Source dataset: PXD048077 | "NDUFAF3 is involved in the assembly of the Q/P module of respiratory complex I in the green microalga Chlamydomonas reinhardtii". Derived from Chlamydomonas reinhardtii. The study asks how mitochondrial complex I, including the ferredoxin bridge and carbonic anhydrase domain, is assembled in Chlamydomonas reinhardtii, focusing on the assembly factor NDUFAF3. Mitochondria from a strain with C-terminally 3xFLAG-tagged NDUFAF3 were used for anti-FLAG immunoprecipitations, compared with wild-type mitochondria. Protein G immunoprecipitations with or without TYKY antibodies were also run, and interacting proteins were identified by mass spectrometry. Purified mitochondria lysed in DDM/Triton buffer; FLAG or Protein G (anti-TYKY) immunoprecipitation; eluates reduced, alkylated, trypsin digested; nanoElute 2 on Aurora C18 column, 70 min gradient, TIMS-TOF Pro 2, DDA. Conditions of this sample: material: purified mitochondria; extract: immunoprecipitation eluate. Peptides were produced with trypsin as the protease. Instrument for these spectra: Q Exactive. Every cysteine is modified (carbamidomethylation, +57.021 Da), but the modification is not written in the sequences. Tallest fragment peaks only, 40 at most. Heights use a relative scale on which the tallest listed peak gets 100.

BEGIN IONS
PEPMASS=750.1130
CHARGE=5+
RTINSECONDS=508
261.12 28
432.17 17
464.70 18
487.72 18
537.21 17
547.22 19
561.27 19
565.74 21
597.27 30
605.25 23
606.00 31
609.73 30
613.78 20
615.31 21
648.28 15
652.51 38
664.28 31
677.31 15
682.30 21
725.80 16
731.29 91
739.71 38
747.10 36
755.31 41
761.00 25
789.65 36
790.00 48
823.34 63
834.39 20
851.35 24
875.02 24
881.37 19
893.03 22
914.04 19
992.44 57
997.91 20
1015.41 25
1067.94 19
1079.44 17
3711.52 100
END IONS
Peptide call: AGHPPESSAASNSSTSSGGSGTGAGSRDDEHGDGQDSSSR
Confidence in the match: 0.60
Fragment assignments:
m/z 851.35: y8+
m/z 664.28: y20+++
m/z 1067.94: y22++
m/z 731.29: y23+++
m/z 834.39: b9+
m/z 992.44: b11+
m/z 597.27: b13++
m/z 487.72: b11-H2O++
m/z 682.30: b15-H2O++
m/z 725.80: b16-H2O++